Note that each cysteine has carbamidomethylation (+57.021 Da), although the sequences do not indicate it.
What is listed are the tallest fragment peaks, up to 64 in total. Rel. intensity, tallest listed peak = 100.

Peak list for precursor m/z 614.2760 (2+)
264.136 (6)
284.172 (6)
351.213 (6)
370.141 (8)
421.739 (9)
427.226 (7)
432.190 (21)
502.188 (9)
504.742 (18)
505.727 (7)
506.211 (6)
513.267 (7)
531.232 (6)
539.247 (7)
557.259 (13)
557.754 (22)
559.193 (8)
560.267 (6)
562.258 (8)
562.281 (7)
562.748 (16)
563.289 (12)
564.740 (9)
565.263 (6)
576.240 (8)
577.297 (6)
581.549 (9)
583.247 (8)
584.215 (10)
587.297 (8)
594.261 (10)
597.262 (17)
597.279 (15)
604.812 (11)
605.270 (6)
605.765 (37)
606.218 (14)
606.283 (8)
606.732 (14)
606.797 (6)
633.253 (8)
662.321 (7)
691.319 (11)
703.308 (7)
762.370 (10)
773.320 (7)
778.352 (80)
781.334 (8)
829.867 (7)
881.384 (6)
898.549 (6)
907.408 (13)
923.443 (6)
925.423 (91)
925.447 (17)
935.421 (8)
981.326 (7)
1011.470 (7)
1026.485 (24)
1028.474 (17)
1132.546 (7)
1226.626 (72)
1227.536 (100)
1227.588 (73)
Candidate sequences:
- NSTFSEMFHK: high, 99%
Error: -1.3 ppm | Explained intensity: 32% | Bonds covered: 7 of 9 | Stretches of unproven order: M7-F8, H9-K10
Explained peaks: y2 +HK at 284.172, y4 +MF at 562.281, y5 +E at 691.319, y6 +S at 778.352, y7 +F at 925.423, y8 +T at 1026.485, y9++ +S at 557.259, y7-H2O at 907.408, y8-H2O++ at 504.742, b4-H2O at 432.190, prec-H2O++ at 605.270, prec-NH3++ at 605.765

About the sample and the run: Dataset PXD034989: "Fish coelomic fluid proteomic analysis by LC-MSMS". Experimental condition: organism: Oncorhynchus mykiss. The proteins underwent trypsin digestion. Analysis was carried out on timsTOF Pro.